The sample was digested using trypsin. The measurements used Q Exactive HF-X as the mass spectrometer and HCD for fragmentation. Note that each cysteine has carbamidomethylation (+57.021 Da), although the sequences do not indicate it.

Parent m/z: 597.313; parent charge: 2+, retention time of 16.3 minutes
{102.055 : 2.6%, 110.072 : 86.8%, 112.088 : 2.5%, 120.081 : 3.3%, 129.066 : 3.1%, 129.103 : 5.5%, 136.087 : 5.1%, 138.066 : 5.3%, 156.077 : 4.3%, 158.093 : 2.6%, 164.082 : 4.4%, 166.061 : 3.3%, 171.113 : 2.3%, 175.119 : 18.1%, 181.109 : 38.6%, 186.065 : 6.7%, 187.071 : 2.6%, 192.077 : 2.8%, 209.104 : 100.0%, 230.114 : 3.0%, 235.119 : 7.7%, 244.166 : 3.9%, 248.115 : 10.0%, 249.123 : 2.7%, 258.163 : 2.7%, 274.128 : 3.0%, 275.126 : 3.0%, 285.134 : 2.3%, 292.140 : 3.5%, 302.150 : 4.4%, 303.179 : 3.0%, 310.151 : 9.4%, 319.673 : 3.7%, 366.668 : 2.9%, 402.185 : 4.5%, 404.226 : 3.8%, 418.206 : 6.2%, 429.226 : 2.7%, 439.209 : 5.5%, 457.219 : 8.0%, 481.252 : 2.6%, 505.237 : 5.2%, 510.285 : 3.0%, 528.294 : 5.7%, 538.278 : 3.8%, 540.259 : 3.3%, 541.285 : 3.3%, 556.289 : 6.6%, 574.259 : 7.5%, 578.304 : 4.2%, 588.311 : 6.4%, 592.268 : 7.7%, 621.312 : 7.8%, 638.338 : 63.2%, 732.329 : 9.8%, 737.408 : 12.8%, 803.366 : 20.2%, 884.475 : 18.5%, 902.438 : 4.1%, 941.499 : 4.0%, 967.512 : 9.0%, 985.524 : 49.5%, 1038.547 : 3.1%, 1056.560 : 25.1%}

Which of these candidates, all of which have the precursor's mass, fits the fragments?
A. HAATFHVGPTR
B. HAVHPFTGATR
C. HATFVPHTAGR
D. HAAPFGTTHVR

Best fit: C
The counts of b and y ions that match are 4 for A, 5 for B, 14 for C and 4 for D.

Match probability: 0.99
Identified fragments:
* 110.072 = imm(H)
* 112.088 = imm(R-17)
* 120.081 = imm(F)
* 129.066 = internal-AG
* 158.093 = y1-17
* 175.119 = y1
* 181.109 = a2
* 209.104 = b2
* 230.114 = internal-TAG
* 235.119 = internal-PH
* 249.123 = internal-TF
* 292.140 = b3-18
* 303.179 = y3
* 310.151 = b3
* 319.673 = y6(2+)
* 404.226 = y4
* 429.226 = a4
* 439.209 = b4-18
* 457.219 = b4
* 528.294 = a5
* 538.278 = b5-18
* 541.285 = y5
* 556.289 = b5
* 588.311 = p-18(2+)
* 621.312 = y6-17
* 638.338 = y6
* 737.408 = y7
* 884.475 = y8
* 967.512 = y9-18
* 985.524 = y9
* 1038.547 = y10-18
* 1056.560 = y10